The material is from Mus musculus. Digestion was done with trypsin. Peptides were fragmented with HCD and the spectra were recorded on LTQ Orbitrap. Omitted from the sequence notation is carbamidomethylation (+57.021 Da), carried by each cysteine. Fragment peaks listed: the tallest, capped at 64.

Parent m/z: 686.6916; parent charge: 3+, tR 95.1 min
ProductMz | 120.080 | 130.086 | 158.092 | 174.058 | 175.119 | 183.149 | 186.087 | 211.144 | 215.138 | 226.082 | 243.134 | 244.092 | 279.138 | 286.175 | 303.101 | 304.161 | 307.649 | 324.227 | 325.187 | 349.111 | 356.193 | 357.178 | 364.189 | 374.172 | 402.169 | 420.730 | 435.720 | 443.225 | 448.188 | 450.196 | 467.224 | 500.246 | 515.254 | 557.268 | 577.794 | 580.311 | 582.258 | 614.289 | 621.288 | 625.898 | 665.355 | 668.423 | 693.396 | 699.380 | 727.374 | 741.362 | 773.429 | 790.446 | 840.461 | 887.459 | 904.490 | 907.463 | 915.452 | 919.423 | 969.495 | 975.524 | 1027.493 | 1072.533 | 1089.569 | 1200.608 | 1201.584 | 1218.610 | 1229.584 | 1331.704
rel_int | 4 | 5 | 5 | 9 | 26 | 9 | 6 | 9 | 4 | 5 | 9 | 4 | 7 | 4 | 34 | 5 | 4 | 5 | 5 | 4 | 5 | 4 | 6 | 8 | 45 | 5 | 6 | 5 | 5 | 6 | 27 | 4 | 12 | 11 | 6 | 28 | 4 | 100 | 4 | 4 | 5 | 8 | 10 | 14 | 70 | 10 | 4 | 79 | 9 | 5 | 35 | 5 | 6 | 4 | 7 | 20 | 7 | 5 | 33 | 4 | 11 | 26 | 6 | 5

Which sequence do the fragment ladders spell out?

For precursor m/z 686.6916 and charge 3+: neutral mass 2057.053 Da.

y series from the C-terminal end, starting value H2O + H+ (19.018):
y1 175.119: +156.101 = R
y2 304.161: +129.042 = E
y3 467.224: +163.063 = Y
y4 580.311: +113.087 = L/I
y5 693.396: +113.085 = L/I
y6 790.446: +97.050 = P
y7 904.490: +114.044 = N
y8 975.524: +71.034 = A
y9 1089.569: +114.045 = N
y10 1218.610: +129.041 = E
y11 1331.704: +113.094 = L/I
Subtract the last y ion from the whole peptide (MH+): 726.36 = a gap of unknown composition

b ladder, starting at 1.007 for a proton, read from the N-terminus:
b? 356.193: +355.186 = a gap of unknown composition
b? 443.225: +87.032 = S
b? 500.246: +57.021 = G
b? 557.268: +57.022 = G
b? 614.289: +57.021 = G
b? 727.374: +113.085 = L/I
b? 840.461: +113.087 = L/I
b? 969.495: +129.034 = E

The steps fix <355.186>SGGGLLENANPLLYER, where a mass stands for residues that they leave open. Each L may be isoleucine.

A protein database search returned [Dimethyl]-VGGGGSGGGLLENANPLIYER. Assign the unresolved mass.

355.186: [Dimethyl]-VGGGG, 355.186 by calculation
Total: 2057.054 Da calculated, 2057.053 Da from the precursor.

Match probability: 90%
Annotation: {"y1 +R": 175.12, "y2 +E": 304.16, "y3 +Y": 467.22, "y4 +I": 580.31, "y5 +L": 693.40, "y6 +P": 790.45, "y7 +N": 904.49, "y8 +A": 975.52, "y9 +N": 1089.57, "y10 +E": 1218.61, "y11 +L": 1331.70, "b5": 356.19, "b6 +S": 443.23, "b7 +G": 500.25, "b8 +G": 557.27, "b9 +G": 614.29, "b10 +L": 727.37, "b11 +L": 840.46, "b12 +E": 969.50, "y1-NH3": 158.09, "y3-NH3": 450.20, "y7-NH3": 887.46, "y9-NH3": 1072.53, "y10-H2O": 1200.61, "y10-NH3": 1201.58, "a10": 699.38, "int PL-CO": 183.15, "int NA": 186.09, "int PL": 211.14, "int LE-CO": 215.14, "int EN-H2O": 226.08, "int LE": 243.13, "int EN": 244.09, "int PLI": 324.23, "int NPL": 325.19, "int LEN": 357.18}